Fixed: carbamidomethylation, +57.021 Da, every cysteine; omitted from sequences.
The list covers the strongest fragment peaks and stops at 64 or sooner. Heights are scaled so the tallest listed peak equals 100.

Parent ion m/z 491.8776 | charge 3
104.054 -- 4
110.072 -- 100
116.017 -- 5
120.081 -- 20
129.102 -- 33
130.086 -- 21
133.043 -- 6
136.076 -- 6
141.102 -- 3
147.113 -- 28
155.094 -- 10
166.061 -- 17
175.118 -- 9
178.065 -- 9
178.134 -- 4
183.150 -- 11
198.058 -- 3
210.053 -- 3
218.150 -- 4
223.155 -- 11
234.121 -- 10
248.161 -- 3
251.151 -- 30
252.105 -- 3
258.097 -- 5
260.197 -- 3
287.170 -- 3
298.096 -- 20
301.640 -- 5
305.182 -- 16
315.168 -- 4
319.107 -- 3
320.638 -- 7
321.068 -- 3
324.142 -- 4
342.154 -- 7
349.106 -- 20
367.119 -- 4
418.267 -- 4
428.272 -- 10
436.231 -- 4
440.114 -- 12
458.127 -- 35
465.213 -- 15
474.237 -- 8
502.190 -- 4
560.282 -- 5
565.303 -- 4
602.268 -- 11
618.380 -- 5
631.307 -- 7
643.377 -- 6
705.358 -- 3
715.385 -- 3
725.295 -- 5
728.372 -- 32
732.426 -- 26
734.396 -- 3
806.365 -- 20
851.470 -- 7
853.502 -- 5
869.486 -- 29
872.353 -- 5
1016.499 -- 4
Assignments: 110.072 is H immonium, 120.081 is F immonium, 129.102 is y(1)-H2O, 130.086 is y(1)-NH3, 133.043 is C(cam) immonium, 147.113 is y(1), 218.150 is y(2), 287.170 is y(3)-H2O, 298.096 is b(2), 301.640 is y(5)^2, 305.182 is y(3), 319.107 is CSA internal, 321.068 is CC internal, 342.154 is GFH internal, 440.114 is b(3)-H2O, 458.127 is b(3), 465.213 is y(4), 502.190 is GFHC internal, 602.268 is y(5), 725.295 is b(6), 806.365 is y(7), 872.353 is b(7), 1016.499 is y(9)
First choice: HCCPIGFHCSAK
Chance of being right: 0.99
PTMs: only the fixed ones
Elemental formula: C61H92N20O17S3
Explained intensity: 52%
Cleavages seen: 9 of 11
Taxon: Rattus norvegicus

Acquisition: Sample species: Rattus norvegicus. Experimental condition: material: primary hippocampal neurons, immunoprecipitate; time: 10 days in vitro. Digested with trypsin. Acquired on Q Exactive HF-X. The software merged each recognised isotope cluster into one peak at charge 1.